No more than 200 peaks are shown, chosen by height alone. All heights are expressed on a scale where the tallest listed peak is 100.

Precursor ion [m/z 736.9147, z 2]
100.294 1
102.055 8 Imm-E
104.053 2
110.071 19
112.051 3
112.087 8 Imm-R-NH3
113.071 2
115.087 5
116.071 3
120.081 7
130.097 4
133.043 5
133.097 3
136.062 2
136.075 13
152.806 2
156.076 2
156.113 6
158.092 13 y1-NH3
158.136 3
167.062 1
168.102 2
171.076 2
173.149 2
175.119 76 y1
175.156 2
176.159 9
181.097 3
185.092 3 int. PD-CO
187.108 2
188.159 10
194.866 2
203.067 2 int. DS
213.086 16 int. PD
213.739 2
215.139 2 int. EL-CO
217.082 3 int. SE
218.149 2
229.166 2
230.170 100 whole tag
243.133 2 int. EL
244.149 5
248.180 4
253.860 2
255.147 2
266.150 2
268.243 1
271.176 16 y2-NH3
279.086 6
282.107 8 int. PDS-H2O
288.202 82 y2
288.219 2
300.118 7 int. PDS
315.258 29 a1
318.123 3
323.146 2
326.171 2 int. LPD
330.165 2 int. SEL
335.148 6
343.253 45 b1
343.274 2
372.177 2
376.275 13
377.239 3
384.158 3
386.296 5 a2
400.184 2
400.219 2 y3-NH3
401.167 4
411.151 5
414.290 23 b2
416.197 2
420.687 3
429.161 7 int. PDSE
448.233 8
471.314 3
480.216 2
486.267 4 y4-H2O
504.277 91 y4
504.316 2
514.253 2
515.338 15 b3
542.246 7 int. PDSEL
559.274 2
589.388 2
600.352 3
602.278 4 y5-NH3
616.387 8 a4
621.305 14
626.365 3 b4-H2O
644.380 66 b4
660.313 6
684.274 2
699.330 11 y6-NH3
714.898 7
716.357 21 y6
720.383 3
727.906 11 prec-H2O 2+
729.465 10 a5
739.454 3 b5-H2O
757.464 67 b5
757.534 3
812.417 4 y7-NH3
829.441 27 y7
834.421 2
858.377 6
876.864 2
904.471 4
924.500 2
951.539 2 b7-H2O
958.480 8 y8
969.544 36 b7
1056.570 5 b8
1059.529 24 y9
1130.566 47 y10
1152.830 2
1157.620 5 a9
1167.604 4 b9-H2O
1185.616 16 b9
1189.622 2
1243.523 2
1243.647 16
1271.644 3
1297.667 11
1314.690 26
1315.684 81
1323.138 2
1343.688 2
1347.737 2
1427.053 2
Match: [TMT6plex]-LATELPDSELR, probability 99%
Calculated monoisotopic mass: 1471.8085 Da
Mass error: +4.3 ppm
Intensity explained: 70%
Bond coverage: 9 of 10
Source protein: Cullin-5 (NEMVEDRAFT_v1g244232, A7SC24)
Position in protein: 626-636
Organism: Nematostella vectensis
Observed mass: 1471.815 Da
Order taken from the database: P6-D7

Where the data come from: Origin (species): Nematostella vectensis. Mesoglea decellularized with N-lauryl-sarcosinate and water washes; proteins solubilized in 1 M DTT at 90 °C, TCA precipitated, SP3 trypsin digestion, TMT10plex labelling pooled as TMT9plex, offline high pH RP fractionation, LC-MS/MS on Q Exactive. Recorded for this sample: material: decellularized mesoglea (extracellular matrix). The digest was prepared with trypsin. The instrument used was Q Exactive.